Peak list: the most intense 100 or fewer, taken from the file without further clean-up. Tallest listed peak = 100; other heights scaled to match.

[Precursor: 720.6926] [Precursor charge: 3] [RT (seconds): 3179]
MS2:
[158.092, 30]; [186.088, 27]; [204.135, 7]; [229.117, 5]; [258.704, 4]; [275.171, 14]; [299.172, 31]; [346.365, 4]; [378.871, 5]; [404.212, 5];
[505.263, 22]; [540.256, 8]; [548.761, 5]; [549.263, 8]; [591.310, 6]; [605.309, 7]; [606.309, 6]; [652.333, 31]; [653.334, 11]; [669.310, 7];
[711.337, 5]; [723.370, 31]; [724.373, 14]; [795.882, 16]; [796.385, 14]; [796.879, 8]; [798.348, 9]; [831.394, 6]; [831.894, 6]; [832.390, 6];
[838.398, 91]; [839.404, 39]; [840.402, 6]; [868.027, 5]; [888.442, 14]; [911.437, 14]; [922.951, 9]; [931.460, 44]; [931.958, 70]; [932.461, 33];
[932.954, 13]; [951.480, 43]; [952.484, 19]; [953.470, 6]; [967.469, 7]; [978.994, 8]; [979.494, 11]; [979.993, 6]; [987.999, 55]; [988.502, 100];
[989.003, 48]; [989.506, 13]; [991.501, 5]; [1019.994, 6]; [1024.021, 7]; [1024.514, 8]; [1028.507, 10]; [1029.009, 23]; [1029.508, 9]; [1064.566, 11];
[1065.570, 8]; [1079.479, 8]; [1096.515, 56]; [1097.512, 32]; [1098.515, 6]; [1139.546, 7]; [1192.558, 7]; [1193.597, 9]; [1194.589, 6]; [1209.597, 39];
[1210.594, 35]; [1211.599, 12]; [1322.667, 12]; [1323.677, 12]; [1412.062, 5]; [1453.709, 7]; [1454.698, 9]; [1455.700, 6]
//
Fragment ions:
204.135 y2 +GK
275.171 y3 +A
404.212 y4 +E
505.263 y5 +T
652.333 y6 +F
723.370 y7 +A
838.398 y8 +D
951.480 y9 +L
1064.566 y10 +L
1193.597 y11 +E
1453.709 y13 +ME
795.882 y14²⁺ +H
831.394 y15²⁺ +A
931.460 y17²⁺ +SL
987.999 y18²⁺ +L
186.088 b2 +NA
299.172 b3 +L
967.469 b9
1096.515 b10 +E
548.761 b10²⁺
1209.597 b11 +L
605.309 b11²⁺
1322.667 b12 +L
922.951 y17-NH3²⁺
978.994 y18-H2O²⁺
979.494 y18-NH3²⁺
1079.479 b10-NH3
1192.558 b11-NH3
158.092 a2
229.117 int. LD
653.334 y6 13C
724.373 y7 13C
796.385 y14²⁺ 13C
831.894 y15²⁺ 13C
832.390 y15²⁺ 13C2
839.404 y8 13C
840.402 y8 13C2
931.958 y17²⁺ 13C
932.461 y17²⁺ 13C2
932.954 y17²⁺ 13C3
952.484 y9 13C
979.993 y18-NH3²⁺ 13C
988.502 y18²⁺ 13C
989.003 y18²⁺ 13C2
989.506 y18²⁺ 13C3
1065.570 y10 13C
1097.512 b10 13C
1098.515 b10 13C2
1210.594 b11 13C
1211.599 b11 13C2
1323.677 b12 13C
Leading candidate: NALSLAHMEELLDAFTEAGK (99%)
Modified residues: none
Mass error: -0.4 ppm
Explained intensity: 85%
Cleavages seen: 15 of 19
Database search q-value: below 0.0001
Source protein: Enoyl-CoA hydratase domain-containing protein 3, mitochondrial (scpB, A0A0D8FYW5)
Position in protein: 27-46
Observed mass: 2159.056 Da

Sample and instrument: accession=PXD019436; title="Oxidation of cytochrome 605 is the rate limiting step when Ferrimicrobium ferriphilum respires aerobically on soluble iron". The sample originates from Ferrimicrobium acidiphilum DSM 19497. Sample details: strain: DSM 19497; material: cells. The protease used was trypsin. Instrument used: Orbitrap Fusion. Fragmentation used: HCD.